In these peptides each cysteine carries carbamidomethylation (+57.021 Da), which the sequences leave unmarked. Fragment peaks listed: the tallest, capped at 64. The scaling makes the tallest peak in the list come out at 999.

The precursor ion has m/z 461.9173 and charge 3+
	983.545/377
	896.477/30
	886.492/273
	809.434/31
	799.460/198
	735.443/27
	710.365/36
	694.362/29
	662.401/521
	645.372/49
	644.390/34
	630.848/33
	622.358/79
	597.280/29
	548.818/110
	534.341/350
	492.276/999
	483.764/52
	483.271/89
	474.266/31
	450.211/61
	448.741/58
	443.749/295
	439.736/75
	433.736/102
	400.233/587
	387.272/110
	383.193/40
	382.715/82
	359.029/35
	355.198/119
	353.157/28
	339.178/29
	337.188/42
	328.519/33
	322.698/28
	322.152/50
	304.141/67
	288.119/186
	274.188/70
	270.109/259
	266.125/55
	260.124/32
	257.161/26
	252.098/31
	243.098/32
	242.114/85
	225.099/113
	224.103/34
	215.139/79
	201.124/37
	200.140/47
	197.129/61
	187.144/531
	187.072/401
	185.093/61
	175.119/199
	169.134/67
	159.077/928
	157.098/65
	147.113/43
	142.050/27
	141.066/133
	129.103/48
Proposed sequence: DATLPSHQFLVR
Confidence in the match: 0.99
Modified residues: none | Monoisotopic mass: 1382.7306 Da | Share of listed intensity explained: 83% | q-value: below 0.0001 | Protein match: Proline--tRNA ligase (proS, A0AA86ALQ0) | Position in protein: 17-28 | Observed mass: 1382.730 Da
Ion assignments: {"157.098": "internal-PS-28", "159.077": "a2", "175.119": "y1", "185.093": "internal-PS", "187.072": "b2", "187.144": "internal-TL-28", "197.129": "internal-TL-18", "215.139": "internal-TL", "225.099": "internal-SH", "257.161": "y2-17", "260.124": "a3", "266.125": "internal-HQ", "270.109": "b3-18", "274.188": "y2", "288.119": "b3", "304.141": "internal-PSH-18", "322.152": "internal-PSH", "353.157": "internal-SHQ", "383.193": "b4-18", "387.272": "y3", "400.233": "y6^2", "443.749": "y7^2", "450.211": "internal-PSHQ", "483.271": "y8-18^2", "483.764": "y8-17^2", "492.276": "y8^2", "534.341": "y4", "548.818": "y9^2", "597.280": "internal-PSHQF", "645.372": "y5-17", "662.401": "y5", "710.365": "internal-PSHQFL", "799.460": "y6", "886.492": "y7", "983.545": "y8"}

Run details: The study covers Sulfurospirillum multivorans and Sulfurospirillum cavolei NBRC 109482. Sample conditions: material: cells; extract: crude extract, short SDS gel cleanup. The protein sample was treated with trypsin for digestion. The peptide ions were fragmented by HCD; the mass spectrometer was Orbitrap Fusion.